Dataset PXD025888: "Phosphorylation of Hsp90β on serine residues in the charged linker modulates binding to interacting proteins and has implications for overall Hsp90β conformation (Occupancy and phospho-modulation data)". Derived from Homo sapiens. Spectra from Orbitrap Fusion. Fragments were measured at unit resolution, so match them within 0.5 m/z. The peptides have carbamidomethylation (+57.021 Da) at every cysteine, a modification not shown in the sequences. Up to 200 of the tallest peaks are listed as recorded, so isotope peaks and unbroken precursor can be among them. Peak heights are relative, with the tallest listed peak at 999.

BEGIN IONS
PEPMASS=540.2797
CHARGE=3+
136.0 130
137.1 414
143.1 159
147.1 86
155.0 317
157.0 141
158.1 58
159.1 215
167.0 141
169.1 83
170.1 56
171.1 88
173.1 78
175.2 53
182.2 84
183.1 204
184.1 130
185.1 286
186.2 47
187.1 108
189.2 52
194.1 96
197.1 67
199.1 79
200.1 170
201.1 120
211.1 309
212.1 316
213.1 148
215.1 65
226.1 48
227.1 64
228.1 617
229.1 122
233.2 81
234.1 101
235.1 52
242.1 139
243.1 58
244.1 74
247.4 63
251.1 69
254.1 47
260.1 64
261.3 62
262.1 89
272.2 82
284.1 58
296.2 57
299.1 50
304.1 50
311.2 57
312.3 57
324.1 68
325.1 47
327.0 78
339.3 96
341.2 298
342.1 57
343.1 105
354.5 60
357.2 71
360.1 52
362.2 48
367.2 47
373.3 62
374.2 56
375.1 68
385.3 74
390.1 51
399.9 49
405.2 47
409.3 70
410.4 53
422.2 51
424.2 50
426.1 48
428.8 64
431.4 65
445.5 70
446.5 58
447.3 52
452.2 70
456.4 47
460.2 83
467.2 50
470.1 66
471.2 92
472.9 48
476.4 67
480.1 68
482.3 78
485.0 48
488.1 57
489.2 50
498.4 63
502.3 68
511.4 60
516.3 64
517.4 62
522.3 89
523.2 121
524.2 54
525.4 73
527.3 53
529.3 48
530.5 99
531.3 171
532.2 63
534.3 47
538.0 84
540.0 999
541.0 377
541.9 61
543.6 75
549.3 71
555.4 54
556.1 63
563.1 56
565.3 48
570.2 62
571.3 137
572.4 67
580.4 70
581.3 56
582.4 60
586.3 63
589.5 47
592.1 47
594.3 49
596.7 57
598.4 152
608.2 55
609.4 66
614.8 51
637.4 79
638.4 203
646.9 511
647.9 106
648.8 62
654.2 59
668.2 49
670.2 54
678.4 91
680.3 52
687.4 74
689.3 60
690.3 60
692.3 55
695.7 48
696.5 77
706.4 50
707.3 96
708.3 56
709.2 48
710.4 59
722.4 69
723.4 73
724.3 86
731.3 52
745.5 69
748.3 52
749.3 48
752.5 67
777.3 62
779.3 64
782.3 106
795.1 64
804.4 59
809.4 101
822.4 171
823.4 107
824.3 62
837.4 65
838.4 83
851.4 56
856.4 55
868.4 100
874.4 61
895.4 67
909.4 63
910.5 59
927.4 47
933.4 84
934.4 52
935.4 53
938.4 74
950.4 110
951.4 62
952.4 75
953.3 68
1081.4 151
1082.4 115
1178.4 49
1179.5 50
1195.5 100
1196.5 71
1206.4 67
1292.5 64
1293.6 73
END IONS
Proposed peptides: {"VQVPNMQDK(+8)TEWK(+8)": "99%"}
Modifications: a heavy SILAC label on K9 and a heavy SILAC label on K13
Mass error: +1.0 ppm
Share of listed intensity explained: 23%
Backbone bonds with an ion: 11 of 12
From protein: Splicing factor 3A subunit 1 (SF3A1, Q15459)
Precursor neutral mass: 1617.817 Da
Ion assignments: 155.0 = y1, 341.2 = y2, 470.1 = y3, 571.3 = y4, 707.3 = y5, 822.4 = y6, 950.4 = y7, 1081.4 = y8, 1195.5 = y9, 598.4 = y9++, 1292.5 = y10, 646.9 = y10++, 696.5 = y11++, 228.1 = b2, 424.2 = b4, 137.1 = y1-H2O, 452.2 = y3-H2O, 589.5 = y9-H2O++, 200.1 = a2, 534.3 = precursor-H2O+++, 159.1 = imm W, 572.4 = y4 M+1, 708.3 = y5 M+1, 823.4 = y6 M+1, 951.4 = y7 M+1, 1082.4 = y8 M+1, 1196.5 = y9 M+1